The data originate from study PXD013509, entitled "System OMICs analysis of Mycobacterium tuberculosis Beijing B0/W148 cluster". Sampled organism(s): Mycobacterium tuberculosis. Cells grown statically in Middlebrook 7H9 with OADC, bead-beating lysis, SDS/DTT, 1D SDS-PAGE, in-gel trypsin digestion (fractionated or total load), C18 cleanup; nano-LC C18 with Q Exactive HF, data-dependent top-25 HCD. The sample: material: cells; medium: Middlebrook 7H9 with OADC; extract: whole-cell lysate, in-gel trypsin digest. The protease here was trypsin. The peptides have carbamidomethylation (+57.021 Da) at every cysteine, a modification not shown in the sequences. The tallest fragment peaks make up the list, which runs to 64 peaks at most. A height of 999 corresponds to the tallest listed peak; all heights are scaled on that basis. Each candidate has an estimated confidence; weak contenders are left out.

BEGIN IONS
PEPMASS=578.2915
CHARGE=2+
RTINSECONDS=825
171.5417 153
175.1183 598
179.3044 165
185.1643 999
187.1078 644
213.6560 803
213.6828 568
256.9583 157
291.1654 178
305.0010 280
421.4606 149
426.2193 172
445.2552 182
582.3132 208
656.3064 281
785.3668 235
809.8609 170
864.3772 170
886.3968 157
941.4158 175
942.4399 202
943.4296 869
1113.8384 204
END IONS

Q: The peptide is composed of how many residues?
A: The peptide has 11 residues.

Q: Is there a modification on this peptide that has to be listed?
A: The answer is no.

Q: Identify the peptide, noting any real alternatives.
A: VLGTETAGHDR (99%)

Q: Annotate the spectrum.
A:
a2: 185.1643
y9: 943.4296
y1: 175.1183
y6: 656.3064
y7: 785.3668
y8: 886.3968

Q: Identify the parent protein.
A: Elongation factor G-like protein (Rv0120c, P9WNM9), residues 652 to 662.

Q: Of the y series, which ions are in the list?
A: y1, y6, y7, y8 and y9.

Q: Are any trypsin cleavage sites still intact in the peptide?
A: None present.

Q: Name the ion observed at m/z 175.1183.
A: The signal at m/z 175.1183 corresponds to y1, namely the last residue (R), charge 1+.